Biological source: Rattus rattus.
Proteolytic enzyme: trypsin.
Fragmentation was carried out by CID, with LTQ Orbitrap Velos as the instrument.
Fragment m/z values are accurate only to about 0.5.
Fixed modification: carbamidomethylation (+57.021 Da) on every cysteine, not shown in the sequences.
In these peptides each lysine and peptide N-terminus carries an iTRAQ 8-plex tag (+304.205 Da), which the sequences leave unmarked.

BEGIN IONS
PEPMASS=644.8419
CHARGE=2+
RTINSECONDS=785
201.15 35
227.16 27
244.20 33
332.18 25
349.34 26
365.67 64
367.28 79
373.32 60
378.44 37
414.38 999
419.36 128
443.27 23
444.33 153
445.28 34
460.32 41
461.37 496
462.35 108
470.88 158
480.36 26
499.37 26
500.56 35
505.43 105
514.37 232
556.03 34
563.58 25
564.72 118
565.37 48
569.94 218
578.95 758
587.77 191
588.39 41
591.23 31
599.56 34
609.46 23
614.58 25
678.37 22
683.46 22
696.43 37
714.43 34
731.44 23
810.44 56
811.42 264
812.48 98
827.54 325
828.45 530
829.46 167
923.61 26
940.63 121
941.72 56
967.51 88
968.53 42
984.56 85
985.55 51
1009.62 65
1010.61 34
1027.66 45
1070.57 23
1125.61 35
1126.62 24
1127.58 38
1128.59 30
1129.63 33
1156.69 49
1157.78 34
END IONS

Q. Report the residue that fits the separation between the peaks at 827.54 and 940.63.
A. The observed gap, 113.09, agrees with the residue mass of leucine or isoleucine (L/I), 113.08.

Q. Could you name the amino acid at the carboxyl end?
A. N, asparagine.

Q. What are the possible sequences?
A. RPPGDISEN
Certainty: very high

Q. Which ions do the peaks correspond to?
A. 244.20 [y2-H2O], 332.18 [y3-NH3], 349.34 [y3], 414.38 [b5(2+)], 444.33 [y4-H2O], 461.37 [b1], 470.88 [b6(2+)], 505.43 [b7-H2O(2+)], 514.37 [b7(2+)], 569.94 [b8-H2O(2+)], 578.95 [b8(2+)], 714.43 [y7-NH3], 731.44 [y7], 811.42 [y8-NH3], 812.48 [y8-NH3 M+1], 827.54 [b5], 828.45 [y8], 829.46 [y8 M+1], 923.61 [b6-NH3], 940.63 [b6], 941.72 [b6 M+1], 1009.62 [b7-H2O], 1027.66 [b7], 1156.69 [b8], 1157.78 [b8 M+1]

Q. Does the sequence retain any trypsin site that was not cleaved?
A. None present.